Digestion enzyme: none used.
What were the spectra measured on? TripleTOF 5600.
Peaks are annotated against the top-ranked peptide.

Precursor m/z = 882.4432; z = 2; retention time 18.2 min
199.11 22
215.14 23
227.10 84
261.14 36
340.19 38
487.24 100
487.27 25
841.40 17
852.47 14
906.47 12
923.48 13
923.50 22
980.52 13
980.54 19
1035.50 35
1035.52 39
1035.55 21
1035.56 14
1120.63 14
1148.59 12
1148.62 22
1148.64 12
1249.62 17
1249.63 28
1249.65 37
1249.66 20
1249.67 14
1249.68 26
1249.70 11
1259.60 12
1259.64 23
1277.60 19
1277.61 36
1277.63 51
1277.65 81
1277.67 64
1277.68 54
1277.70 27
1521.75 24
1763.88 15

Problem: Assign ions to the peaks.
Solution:
215.14	a2
261.14	y2
340.19	b3
487.24	y4
841.40	y8
852.47	b8
906.47	b9-NH3
923.50	b9
980.52	b10
1148.62	b12
1249.65	a13
1259.64	b13-H2O
1277.65	b13
1521.75	y15
1763.88	precursor

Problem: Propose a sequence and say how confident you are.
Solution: ELPEGRGLAGPAEPELE
Confidence in the match: 0.99

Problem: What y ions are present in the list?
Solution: y2, y4, y8 and y15.

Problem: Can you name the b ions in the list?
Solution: b3, b8, b9, b10, b12 and b13.

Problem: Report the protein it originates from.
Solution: Tumor necrosis factor receptor superfamily member 8 (TNFRSF8, P28908), residues 533 to 549.